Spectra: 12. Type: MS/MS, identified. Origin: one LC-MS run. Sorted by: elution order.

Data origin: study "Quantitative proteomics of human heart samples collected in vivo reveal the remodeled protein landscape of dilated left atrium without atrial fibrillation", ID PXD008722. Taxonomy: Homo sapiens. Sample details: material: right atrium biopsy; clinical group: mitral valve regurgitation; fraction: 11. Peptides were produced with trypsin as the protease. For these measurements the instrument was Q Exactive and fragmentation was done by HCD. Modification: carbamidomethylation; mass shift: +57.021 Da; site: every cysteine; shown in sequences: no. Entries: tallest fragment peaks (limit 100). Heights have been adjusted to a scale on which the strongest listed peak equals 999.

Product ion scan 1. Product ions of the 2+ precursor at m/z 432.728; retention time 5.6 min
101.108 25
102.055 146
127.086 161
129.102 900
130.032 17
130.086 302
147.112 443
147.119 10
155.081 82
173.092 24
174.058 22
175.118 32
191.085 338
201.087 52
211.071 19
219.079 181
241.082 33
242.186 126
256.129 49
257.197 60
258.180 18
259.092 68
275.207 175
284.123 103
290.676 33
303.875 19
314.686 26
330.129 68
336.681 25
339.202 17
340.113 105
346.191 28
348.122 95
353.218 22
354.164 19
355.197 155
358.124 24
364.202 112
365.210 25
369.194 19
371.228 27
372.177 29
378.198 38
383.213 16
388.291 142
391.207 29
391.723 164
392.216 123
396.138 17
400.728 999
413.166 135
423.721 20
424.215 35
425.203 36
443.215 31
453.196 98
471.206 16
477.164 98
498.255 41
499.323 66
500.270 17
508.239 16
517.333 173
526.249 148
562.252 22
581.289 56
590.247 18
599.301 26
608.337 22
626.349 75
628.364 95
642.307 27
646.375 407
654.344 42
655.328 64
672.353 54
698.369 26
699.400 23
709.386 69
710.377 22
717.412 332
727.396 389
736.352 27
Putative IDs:
* SMEEIKK (confidence 0.98)
What each peak is: imm. K (101.108), imm. E (102.055), y1-H2O (129.102), y1-NH3 (130.086), y1 (147.112), a2 (191.085), b2 (219.079), y2-H2O (257.197), y2-NH3 (258.180), y2 (275.207), y5-H2O^2 (314.686), b3 (348.122), EIK-H2O internal (353.218), EEI-H2O internal (354.164), EIK internal (371.228), EEI internal (372.177), y3 (388.291), precursor-H2O^2 (423.721), precursor-NH3^2 (424.215), b4 (477.164), y4-H2O (499.323), EEIK internal (500.270), y4 (517.333), a5 (562.252), b5 (590.247), y5-H2O (628.364), y5 (646.375)

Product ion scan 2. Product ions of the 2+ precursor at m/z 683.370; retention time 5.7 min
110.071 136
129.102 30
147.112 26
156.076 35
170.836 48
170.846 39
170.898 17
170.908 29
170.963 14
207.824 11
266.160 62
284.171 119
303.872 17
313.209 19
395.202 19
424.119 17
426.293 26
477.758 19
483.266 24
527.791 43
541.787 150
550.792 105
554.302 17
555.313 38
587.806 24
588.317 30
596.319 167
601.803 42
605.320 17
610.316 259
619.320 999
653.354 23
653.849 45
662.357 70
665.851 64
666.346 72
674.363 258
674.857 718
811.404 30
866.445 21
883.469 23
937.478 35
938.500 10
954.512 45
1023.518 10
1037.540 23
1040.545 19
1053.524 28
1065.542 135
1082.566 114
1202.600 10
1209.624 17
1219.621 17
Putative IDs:
* RRLEEQAAQHK (confidence 0.99)
What each peak is: imm. H (110.071), y1-H2O (129.102), y1 (147.112), y2-H2O (266.160), y2 (284.171), b2 (313.209), y3-NH3 (395.202), b3 (426.293), b8^2 (477.758), y4 (483.266), b9^2 (541.787), y5 (554.302), y10-H2O^2 (596.319), b10-NH3^2 (601.803), y10^2 (605.320), b10^2 (610.316), precursor-H2O^2 (674.363), precursor-NH3^2 (674.857), y7 (811.404), b7-NH3 (866.445), b7 (883.469), b8-NH3 (937.478), b8 (954.512), y9 (1053.524), b9-NH3 (1065.542), b9 (1082.566), b10-NH3 (1202.600), y10 (1209.624), b10 (1219.621)

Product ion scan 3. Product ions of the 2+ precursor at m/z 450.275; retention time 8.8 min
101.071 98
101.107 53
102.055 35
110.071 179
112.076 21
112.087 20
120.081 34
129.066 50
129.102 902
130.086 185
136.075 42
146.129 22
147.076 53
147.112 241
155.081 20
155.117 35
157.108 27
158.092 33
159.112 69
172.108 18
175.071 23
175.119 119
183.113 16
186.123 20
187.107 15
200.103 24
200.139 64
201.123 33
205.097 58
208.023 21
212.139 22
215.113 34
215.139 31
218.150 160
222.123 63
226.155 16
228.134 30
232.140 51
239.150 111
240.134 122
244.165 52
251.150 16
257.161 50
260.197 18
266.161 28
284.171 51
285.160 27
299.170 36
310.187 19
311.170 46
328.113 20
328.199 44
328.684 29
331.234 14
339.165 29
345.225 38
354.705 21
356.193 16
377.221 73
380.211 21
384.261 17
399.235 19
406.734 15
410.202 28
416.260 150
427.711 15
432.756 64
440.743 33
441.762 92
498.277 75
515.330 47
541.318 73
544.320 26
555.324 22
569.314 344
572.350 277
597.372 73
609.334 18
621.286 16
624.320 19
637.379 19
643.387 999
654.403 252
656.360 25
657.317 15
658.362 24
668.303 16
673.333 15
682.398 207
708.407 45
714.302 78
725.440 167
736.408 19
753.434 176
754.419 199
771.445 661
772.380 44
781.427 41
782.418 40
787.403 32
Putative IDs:
* KQAGVAIGR (confidence 0.99)
What each peak is: imm. Q (101.071), a1 (101.107), imm. R-NH3 (112.087), AG internal (129.066), y1-H2O (157.108), y1-NH3 (158.092), QA-CO internal (172.108), y1 (175.119), QA internal (200.103), y2-NH3 (215.113), AGV internal (228.134), y2 (232.140), b2-H2O (239.150), b2-NH3 (240.134), b2 (257.161), AGVA internal (299.170), b3-H2O (310.187), b3-NH3 (311.170), b3 (328.199), y3 (345.225), b8-NH3^2 (354.705), QAGV internal (356.193), y4-NH3 (399.235), y4 (416.260), precursor-NH3^2 (441.762), y5 (515.330), b6 (555.324), y6 (572.350), y7 (643.387), b8-NH3 (708.407), y8-NH3 (754.419), y8 (771.445)

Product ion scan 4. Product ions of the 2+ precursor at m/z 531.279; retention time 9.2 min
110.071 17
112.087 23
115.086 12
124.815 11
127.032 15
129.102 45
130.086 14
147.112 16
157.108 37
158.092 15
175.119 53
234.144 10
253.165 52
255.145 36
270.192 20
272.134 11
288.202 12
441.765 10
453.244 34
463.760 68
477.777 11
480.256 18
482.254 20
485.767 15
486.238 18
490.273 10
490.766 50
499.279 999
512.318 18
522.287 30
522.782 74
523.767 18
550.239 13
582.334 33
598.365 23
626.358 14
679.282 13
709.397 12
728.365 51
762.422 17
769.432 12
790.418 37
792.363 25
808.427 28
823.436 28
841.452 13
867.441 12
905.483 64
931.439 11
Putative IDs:
* IRIENM[Oxidation]NR (confidence 0.90)
What each peak is: imm. R-NH3 (112.087), y1-H2O (157.108), y1-NH3 (158.092), y1 (175.119), b2-NH3 (253.165), b2 (270.192), y2-NH3 (272.134), y4-CH4SO (486.238), precursor-CH4SO^2 (499.279), b4 (512.318), y4 (550.239), a5 (598.365), b5 (626.358), y5 (679.282), b6-CH4SO (709.397), y6-CH4SO (728.365), y6 (792.363), b7-CH4SO (823.436), y7-NH3 (931.439)

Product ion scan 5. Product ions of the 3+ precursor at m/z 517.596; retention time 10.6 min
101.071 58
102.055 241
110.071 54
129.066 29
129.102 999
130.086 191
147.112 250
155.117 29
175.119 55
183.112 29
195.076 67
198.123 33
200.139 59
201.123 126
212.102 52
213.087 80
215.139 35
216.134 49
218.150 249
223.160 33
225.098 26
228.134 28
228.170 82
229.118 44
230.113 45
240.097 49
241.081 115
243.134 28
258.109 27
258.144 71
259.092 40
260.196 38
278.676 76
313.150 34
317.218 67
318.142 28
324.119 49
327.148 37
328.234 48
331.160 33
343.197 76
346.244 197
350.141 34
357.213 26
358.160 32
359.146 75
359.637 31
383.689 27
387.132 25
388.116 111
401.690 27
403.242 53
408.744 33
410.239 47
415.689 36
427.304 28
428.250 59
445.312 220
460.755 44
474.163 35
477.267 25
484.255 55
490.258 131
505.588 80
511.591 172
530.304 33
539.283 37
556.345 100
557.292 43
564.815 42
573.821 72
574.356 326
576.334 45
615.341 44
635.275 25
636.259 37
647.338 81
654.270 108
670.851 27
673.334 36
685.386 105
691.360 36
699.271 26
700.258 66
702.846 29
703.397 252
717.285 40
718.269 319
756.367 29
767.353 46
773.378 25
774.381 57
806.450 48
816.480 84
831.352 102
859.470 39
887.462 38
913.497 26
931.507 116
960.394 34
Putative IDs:
* QEM[Oxidation]SKDLEEVKAK (confidence 0.99)
What each peak is: a1 (101.071), imm. E (102.055), y1-H2O (129.102), y1-NH3 (130.086), y1 (147.112), SK-H2O internal (198.123), y2-H2O (200.139), y2-NH3 (201.123), LE-CO internal (215.139), SK internal (216.134), y2 (218.150), y4^2 (223.160), VK internal (228.170), DL internal (229.118), a2 (230.113), b2-H2O (240.097), b2-NH3 (241.081), LE internal (243.134), b2 (258.109), EE internal (259.092), y5-H2O^2 (278.676), SKD-H2O internal (313.150), y3-H2O (328.234), SKD internal (331.160), y6-H2O^2 (343.197), y3 (346.244), KDL internal (357.213), DLE internal (358.160), b6-H2O^2 (359.146), b6-NH3^2 (359.637), b3-H2O (387.132), b3-NH3 (388.116), y7^2 (408.744), b7-H2O^2 (415.689), y4-H2O (427.304), EVKA internal (428.250), y4 (445.312), b4-H2O (474.163), precursor-H2O^3 (511.591), y9^2 (530.304), y5-H2O (556.345), y10-H2O^2 (564.815), y10^2 (573.821), y5 (574.356), y11-CH4SO^2 (615.341), y11^2 (647.338), y6-H2O (685.386), y6 (703.397), b6-H2O (717.285), b6-NH3 (718.269), y7 (816.480), b7-NH3 (831.352), y8-H2O (913.497), y8 (931.507), b8-NH3 (960.394)

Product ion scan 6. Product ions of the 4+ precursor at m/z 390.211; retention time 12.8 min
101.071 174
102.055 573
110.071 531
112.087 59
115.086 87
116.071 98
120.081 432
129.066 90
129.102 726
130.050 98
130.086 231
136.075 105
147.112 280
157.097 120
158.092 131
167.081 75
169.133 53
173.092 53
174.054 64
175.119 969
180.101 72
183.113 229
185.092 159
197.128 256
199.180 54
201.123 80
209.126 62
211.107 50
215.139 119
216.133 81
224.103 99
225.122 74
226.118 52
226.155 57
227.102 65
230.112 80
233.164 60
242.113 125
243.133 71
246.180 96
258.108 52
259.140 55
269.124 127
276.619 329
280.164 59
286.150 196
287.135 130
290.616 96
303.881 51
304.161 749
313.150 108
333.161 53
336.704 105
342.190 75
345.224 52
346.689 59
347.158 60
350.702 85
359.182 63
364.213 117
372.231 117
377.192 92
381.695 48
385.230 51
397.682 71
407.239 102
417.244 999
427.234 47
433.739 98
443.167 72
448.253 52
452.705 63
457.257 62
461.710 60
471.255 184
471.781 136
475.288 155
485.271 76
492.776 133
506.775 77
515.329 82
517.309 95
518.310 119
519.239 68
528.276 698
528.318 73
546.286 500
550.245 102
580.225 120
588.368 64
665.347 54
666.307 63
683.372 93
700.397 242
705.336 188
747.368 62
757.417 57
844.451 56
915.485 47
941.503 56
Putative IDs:
* SKKEQVPSGAELER (confidence 0.98)
What each peak is: imm. Q (101.071), imm. E (102.055), imm. R-NH3 (112.087), y1-NH3 (158.092), y1 (175.119), y3^2 (209.126), b2 (216.133), PSG-H2O internal (224.103), PSG internal (242.113), GAE internal (258.108), y2-H2O (286.150), y2-NH3 (287.135), y2 (304.161), PSGA internal (313.150), b6-NH3^2 (342.190), b6^2 (350.702), y3 (417.244), b8-H2O^2 (433.739), b9^2 (471.255), KEQV internal (485.271), b10^2 (506.775), y4-H2O (528.276), y4 (546.286), b6-NH3 (683.372), b6 (700.397), b9 (941.503)

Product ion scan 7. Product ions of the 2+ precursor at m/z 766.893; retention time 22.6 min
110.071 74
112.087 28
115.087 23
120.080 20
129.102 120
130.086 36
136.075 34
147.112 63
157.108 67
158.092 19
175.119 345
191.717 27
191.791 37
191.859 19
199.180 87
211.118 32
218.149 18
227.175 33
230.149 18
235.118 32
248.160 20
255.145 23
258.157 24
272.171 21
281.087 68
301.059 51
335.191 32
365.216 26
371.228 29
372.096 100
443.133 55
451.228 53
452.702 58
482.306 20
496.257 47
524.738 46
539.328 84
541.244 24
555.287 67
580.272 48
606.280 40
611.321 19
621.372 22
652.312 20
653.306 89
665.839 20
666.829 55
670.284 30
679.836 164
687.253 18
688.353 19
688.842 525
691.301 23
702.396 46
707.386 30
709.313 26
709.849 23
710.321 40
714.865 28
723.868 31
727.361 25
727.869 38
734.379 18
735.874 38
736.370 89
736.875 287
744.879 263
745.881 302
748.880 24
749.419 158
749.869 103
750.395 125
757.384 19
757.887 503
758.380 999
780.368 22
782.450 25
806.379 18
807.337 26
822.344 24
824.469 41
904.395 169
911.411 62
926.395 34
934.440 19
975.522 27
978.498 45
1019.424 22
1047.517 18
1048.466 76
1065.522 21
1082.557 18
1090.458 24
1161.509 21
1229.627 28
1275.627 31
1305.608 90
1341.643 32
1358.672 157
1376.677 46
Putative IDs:
* RTPAEIREEFER (confidence 0.99)
What each peak is: imm. R-NH3 (112.087), imm. F (120.080), y1-H2O (157.108), y1-NH3 (158.092), y1 (175.119), b2 (258.157), y3 (451.228), b5 (555.287), y4 (580.272), b11^2 (679.836), y11^2 (688.842), y5-H2O (691.301), y5 (709.313), precursor-H2O^2 (757.887), precursor-NH3^2 (758.380), b7 (824.469), y7 (978.498), b9-NH3 (1065.522), b9 (1082.557), b10 (1229.627), y10 (1275.627), b11-NH3 (1341.643), b11 (1358.672), y11 (1376.677)

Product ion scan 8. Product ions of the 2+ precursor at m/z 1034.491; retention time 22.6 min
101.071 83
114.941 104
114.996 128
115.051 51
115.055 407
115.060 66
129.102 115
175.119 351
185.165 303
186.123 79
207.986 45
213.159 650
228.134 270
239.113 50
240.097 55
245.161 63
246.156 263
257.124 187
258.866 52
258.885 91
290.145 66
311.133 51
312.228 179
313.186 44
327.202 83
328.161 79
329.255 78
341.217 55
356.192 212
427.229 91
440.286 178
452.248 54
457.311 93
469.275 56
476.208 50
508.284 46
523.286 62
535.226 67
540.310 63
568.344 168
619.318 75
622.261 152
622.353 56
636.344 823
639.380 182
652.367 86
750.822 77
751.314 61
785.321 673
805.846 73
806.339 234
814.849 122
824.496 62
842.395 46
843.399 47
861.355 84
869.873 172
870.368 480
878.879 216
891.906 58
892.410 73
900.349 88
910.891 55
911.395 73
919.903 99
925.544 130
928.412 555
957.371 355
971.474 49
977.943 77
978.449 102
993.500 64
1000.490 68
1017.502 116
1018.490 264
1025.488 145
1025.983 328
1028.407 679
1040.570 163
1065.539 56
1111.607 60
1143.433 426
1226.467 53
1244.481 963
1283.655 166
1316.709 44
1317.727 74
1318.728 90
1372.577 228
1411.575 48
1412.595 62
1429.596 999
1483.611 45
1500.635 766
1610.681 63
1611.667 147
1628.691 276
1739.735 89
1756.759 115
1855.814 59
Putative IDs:
* LVVQQAGKTDAGDYSCEAR (confidence 0.99)
What each peak is: imm. Q (101.071), y1 (175.119), a2 (185.165), GK internal (186.123), b2 (213.159), VQ internal (228.134), y2 (246.156), QQ internal (257.124), b3 (312.228), VVQ internal (327.202), QQA internal (328.161), VQQ internal (356.192), VQQA internal (427.229), b4 (440.286), y4 (535.226), b5 (568.344), y5 (622.261), b6-NH3 (622.353), b6 (639.380), y14^2 (750.822), y6 (785.321), y15-H2O^2 (805.846), y15-NH3^2 (806.339), y15^2 (814.849), b8 (824.496), y16-H2O^2 (869.873), y16-NH3^2 (870.368), y16^2 (878.879), y7 (900.349), y17-NH3^2 (919.903), b9 (925.544), y17^2 (928.412), y8 (957.371), y18^2 (977.943), y18^2 13C (978.449), precursor-H2O^2 (1025.488), precursor-NH3^2 (1025.983), y9 (1028.407), b10 (1040.570), b11 (1111.607), y10 (1143.433), y11-H2O (1226.467), y11 (1244.481), b13 (1283.655), y12 (1372.577), y13-H2O (1411.575), y13 (1429.596), y14-NH3 (1483.611), y14 (1500.635), y15-H2O (1610.681), y15-NH3 (1611.667), y15 (1628.691), y16-NH3 (1739.735), y16 (1756.759), y17 (1855.814)

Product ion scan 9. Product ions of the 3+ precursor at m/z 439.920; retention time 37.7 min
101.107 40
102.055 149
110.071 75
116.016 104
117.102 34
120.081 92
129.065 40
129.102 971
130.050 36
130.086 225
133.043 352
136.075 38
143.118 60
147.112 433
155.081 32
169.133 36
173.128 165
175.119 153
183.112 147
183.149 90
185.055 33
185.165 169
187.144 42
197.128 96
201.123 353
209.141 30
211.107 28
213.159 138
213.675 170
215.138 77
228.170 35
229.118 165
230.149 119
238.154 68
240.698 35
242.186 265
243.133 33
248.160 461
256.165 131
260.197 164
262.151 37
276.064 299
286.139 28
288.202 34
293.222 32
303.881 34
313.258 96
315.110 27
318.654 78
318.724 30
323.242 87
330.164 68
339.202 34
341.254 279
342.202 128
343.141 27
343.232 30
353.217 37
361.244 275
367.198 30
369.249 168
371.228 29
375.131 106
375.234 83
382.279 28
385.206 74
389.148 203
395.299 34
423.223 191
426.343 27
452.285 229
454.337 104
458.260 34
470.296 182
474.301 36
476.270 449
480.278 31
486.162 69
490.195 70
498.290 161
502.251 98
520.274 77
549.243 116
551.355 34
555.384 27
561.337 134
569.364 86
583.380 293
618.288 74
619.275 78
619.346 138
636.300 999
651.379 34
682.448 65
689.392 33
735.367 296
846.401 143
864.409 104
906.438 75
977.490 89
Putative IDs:
* LKVIEVCDLTK (confidence 0.99)
What each peak is: imm. K (101.107), imm. E (102.055), y1-H2O (129.102), y1-NH3 (130.086), imm. C(cam) (133.043), y1 (147.112), y2-H2O (230.149), b2 (242.186), y2 (248.160), a3 (313.258), y5^2 (318.654), b3-H2O (323.242), DLT internal (330.164), b3 (341.254), VIE internal (342.202), y3-H2O (343.232), y3 (361.244), VCD internal (375.131), EVC internal (389.148), a4 (426.343), b4 (454.337), y4-H2O (458.260), KVIE internal (470.296), y4 (476.270), CDLT internal (490.195), a5 (555.384), b5 (583.380), y5-H2O (618.288), y5-NH3 (619.275), y5 (636.300), b6 (682.448), y6 (735.367), y7-H2O (846.401), y7 (864.409), y8 (977.490)

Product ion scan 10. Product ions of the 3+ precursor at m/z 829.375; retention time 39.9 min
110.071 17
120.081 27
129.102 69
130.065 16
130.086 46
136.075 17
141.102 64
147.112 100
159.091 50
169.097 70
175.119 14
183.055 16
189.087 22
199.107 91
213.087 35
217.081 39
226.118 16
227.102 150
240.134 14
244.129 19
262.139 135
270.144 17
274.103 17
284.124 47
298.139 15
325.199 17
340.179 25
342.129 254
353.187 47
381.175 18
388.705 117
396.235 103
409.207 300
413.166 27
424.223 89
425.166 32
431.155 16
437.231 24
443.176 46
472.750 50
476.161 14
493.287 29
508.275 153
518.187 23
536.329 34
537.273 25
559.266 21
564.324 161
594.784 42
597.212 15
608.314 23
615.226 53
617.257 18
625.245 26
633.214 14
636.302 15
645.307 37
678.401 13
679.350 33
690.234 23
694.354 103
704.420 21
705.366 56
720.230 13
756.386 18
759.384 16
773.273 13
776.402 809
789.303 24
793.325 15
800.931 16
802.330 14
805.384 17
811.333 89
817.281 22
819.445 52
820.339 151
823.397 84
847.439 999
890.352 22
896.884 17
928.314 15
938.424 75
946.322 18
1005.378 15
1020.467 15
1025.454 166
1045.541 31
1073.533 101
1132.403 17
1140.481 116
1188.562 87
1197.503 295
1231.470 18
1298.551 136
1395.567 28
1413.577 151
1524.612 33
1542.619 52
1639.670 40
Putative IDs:
* APARPAPDAPEDTGDSDEWVFDK (confidence 0.99)
What each peak is: imm. F (120.081), y1-H2O (129.102), y1-NH3 (130.086), a2 (141.102), y1 (147.112), imm. W (159.091), b2 (169.097), DT-CO internal (189.087), PE-CO internal (199.107), PD internal (213.087), DT internal (217.081), PE internal (227.102), b3 (240.134), y2-H2O (244.129), y2 (262.139), DTG internal (274.103), APD internal (284.124), APE internal (298.139), PAR internal (325.199), PED internal (342.129), PAPD internal (381.175), b8^2 (388.705), b4 (396.235), y3 (409.207), DAPE internal (413.166), b9^2 (424.223), DEW internal (431.155), PEDT internal (443.176), b10^2 (472.750), b5 (493.287), y4 (508.275), SDEW internal (518.187), a6 (536.329), b11^2 (537.273), b6 (564.324), b12^2 (594.784), PEDTGD internal (615.226), PDAPED internal (625.245), b13-H2O^2 (636.302), b13^2 (645.307), y5 (694.354), b8-NH3 (759.384), b8 (776.402), y6-H2O (805.384), y14-H2O^2 (811.333), a9 (819.445), y14^2 (820.339), y6 (823.397), b9 (847.439), b18^2 (896.884), y7 (938.424), y8 (1025.454), a11 (1045.541), b11 (1073.533), y9 (1140.481), b12 (1188.562), y10 (1197.503), y11 (1298.551), y12-H2O (1395.567), y12 (1413.577), y13-H2O (1524.612), y13 (1542.619), y14 (1639.670)

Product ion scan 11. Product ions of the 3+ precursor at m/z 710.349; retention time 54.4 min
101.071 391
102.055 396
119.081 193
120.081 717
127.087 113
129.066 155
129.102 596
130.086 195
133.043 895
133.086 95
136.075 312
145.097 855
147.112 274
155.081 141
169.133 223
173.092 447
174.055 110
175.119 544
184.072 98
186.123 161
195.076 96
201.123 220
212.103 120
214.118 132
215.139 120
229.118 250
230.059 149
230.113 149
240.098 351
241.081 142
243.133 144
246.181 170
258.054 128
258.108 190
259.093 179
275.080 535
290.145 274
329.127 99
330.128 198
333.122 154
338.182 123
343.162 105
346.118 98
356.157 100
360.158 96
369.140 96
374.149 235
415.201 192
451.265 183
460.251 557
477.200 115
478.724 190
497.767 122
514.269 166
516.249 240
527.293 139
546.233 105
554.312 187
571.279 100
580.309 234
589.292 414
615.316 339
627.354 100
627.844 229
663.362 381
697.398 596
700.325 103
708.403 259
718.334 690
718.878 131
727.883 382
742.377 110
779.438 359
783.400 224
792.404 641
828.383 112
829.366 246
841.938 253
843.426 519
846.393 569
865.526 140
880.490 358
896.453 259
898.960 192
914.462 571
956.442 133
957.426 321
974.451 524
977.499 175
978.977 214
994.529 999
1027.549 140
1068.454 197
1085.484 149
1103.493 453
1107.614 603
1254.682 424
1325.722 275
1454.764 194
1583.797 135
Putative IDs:
* TACNVEEAFINTAKEIYR (confidence 0.99)
What each peak is: imm. E (102.055), imm. F (120.081), imm. C(cam) (133.043), imm. Y (136.075), a2 (145.097), b2-H2O (155.081), b2 (173.092), y1 (175.119), EEA internal (330.128), b3 (333.122), y2 (338.182), NVE internal (343.162), ACN internal (346.118), CNV internal (374.149), y3 (451.265), EEAF internal (477.200), y8^2 (497.767), b5 (546.233), y9^2 (554.312), y4 (580.309), y10^2 (627.844), y11^2 (663.362), y5 (708.403), y12-H2O^2 (718.878), y12^2 (727.883), y6 (779.438), y13-H2O^2 (783.400), y13^2 (792.404), y14^2 (841.938), y7 (880.490), y15^2 (898.960), y8-NH3 (977.499), y16^2 (978.977), y8 (994.529), y9 (1107.614), y10 (1254.682), y11 (1325.722), y12 (1454.764), y13 (1583.797)

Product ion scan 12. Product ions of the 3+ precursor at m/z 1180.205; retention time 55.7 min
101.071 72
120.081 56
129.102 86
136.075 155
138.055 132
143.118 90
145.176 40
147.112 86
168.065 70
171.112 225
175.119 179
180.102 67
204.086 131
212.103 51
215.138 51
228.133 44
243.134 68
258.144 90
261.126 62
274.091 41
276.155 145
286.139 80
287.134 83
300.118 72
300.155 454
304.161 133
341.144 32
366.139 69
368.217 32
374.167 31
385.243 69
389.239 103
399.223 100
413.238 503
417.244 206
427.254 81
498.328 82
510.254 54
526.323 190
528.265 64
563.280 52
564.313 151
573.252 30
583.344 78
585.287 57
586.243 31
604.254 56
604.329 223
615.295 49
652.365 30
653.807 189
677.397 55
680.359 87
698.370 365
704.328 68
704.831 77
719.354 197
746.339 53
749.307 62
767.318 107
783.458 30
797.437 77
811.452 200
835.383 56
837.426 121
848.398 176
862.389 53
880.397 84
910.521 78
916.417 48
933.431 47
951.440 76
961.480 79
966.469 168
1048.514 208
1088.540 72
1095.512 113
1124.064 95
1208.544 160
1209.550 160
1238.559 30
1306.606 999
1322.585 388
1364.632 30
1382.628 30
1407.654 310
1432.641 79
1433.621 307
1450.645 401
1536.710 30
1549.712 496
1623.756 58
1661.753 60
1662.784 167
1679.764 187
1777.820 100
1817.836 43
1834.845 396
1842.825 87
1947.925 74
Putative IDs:
* STETGQYLAMDTDGLLYGSQTPNEECLFLER (confidence 0.99)
What each peak is: imm. Q (101.071), imm. F (120.081), imm. Y (136.075), y1 (175.119), DGL internal (286.139), y2-NH3 (287.134), b3-H2O (300.118), y2 (304.161), PNE internal (341.144), GSQT internal (374.167), DGLL internal (399.223), y3 (417.244), y4 (564.313), b6-H2O (586.243), b6 (604.254), y10^2 (653.807), y5 (677.397), y11^2 (704.328), y11^2 13C (704.831), b7-H2O (749.307), b7 (767.318), y6 (837.426), b8-H2O (862.389), b8 (880.397), b9-H2O (933.431), b9 (951.440), y7 (966.469), y8 (1095.512), y9 (1209.550), y10 (1306.606), y11 (1407.654), y14-H2O (1661.753), y14 (1679.764), y15 (1842.825)